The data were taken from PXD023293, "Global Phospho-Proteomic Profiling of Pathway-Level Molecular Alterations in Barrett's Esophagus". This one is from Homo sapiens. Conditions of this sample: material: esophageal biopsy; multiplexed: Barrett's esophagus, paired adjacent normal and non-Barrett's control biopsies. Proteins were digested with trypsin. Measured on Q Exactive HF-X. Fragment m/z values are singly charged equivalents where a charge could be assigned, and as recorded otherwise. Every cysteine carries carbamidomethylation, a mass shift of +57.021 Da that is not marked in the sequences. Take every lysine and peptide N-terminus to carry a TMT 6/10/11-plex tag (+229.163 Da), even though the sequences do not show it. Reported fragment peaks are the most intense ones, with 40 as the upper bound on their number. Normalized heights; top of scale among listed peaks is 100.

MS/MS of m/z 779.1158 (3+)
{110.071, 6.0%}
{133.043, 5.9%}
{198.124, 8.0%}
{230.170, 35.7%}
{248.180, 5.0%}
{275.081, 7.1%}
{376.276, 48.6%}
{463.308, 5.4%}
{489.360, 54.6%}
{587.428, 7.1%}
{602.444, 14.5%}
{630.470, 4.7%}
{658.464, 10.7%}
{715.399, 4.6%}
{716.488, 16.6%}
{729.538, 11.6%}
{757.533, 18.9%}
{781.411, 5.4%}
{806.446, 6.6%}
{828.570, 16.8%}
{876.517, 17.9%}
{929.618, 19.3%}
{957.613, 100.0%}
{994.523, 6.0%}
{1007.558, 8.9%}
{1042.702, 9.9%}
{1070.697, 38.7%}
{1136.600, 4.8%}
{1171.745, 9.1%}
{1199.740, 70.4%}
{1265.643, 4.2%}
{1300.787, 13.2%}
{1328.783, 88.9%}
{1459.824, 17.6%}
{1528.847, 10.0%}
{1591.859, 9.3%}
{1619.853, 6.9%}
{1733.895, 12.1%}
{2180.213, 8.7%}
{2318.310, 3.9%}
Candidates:
  KAVAEIEEMCNILK - 99%
Molecular formula: C94[13C]12H182N21[15N]3O29S2 | Bond coverage: 13 of 13 | Protein: Glycine amidinotransferase, mitochondrial (GATM, P50440) | Protein positions: 122-135 | Species: Homo sapiens | Order not shown by the fragments: none
Labelled peaks: 376.276 [y(1)] | 489.360 [y(2)] | 602.444 [y(3)] | 716.488 [y(4)] | 876.517 [y(5)] | 1007.558 [y(6)] | 1136.600 [y(7)] | 1265.643 [y(8)] | 587.428 [b(1)] | 658.464 [b(2)] | 757.533 [b(3)] | 828.570 [b(4)] | 957.613 [b(5)] | 1070.697 [b(6)] | 1199.740 [b(7)] | 1328.783 [b(8)] | 1459.824 [b(9)] | 1619.853 [b(10)] | 1733.895 [b(11)] | 630.470 [a(2)] | 729.538 [a(3)] | 929.618 [a(5)] | 1042.702 [a(6)] | 1171.745 [a(7)] | 1300.787 [a(8)] | 1591.859 [a(10)] | 275.081 [int CN] | 133.043 [imm. C(cam)] | 230.170 [intact tag]